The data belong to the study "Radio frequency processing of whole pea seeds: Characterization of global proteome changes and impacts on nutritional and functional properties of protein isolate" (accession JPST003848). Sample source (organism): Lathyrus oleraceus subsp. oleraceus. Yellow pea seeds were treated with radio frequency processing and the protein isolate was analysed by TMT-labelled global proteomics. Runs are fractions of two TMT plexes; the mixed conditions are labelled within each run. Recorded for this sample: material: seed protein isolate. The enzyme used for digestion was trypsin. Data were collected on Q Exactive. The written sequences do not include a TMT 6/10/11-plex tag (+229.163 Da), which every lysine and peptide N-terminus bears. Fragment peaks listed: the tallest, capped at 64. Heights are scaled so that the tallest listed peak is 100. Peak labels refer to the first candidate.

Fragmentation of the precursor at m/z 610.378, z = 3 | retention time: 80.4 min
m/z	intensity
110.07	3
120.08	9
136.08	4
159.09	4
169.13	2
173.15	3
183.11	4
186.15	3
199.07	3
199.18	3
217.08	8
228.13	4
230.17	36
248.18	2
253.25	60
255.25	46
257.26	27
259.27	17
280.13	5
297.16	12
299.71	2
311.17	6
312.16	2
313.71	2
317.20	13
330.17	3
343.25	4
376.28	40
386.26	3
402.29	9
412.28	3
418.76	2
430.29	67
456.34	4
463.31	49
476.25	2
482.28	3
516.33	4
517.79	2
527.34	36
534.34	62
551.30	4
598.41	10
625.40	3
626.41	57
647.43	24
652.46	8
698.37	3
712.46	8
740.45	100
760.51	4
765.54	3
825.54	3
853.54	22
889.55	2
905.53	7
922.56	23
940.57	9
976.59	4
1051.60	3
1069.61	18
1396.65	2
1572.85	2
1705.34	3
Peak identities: 376.28: y1 +K; 463.31: y2 +S; 534.34: y3 +A; 647.43: y4 +I; 760.51: y5 +L; 889.55: y6 +E; 976.59: y7 +S; 317.20: b1 +S; 430.29: b2 +L; 527.34: b3 +P; 626.41: b4 +V; 740.45: b5 +N; 853.54: b6 +L; 940.57: b7 +S; 1069.61: b8 +E; 516.33: y3-H2O; 412.28: b2-H2O; 922.56: b7-H2O; 1051.60: b8-H2O; 402.29: a2; 598.41: a4; 712.46: a5; 825.54: a6; 199.07: internal-SE-H2O; 217.08: internal-SE; 228.13: internal-NL; 311.17: internal-PVN; 312.16: internal-LSE-H2O; 330.17: internal-LSE; 230.17: intact tag
Suggested sequence: SLPVNLSELIASK
P(correct): 99%
Chemical formula: C77[13C]8H147N17[15N]2O24
Matched intensity: 70%
Cleavages seen: 12 of 12
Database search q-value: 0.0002